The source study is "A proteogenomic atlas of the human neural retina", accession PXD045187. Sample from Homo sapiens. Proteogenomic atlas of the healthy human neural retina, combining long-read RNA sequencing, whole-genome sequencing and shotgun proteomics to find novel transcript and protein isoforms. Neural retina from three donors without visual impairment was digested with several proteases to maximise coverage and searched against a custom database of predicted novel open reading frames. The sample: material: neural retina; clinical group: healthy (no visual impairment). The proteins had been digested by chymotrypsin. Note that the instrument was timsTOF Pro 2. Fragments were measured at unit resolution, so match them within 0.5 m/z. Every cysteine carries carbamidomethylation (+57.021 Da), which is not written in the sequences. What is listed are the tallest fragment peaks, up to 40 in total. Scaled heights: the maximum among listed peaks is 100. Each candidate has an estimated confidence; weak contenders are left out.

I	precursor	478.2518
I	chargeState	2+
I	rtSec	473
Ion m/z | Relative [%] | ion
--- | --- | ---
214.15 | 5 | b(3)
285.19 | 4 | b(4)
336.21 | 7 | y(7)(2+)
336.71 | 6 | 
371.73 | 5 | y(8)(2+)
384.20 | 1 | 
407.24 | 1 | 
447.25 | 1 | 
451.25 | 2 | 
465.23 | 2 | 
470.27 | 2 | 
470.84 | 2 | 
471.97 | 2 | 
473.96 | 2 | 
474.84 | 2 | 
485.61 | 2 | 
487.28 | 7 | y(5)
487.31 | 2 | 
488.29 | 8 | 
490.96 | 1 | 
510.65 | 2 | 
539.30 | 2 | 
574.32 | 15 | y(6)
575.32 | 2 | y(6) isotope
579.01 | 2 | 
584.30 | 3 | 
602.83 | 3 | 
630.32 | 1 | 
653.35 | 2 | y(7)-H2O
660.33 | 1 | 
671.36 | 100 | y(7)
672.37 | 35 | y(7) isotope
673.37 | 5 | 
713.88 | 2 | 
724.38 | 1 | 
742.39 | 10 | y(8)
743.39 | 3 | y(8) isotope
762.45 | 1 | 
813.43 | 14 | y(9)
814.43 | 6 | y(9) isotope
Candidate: AAAAPSPGSAR - almost certain
Elemental formula: C39H66N14O14; Mass error: +0.8 ppm; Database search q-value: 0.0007; From protein: Cdc42 effector protein 4 (CDC42EP4, Q9H3Q1); Location: 287-297; Measured neutral mass: 954.489 Da; Specificity: one end was not made by the enzyme; Residues whose order the peaks leave open: P7-R11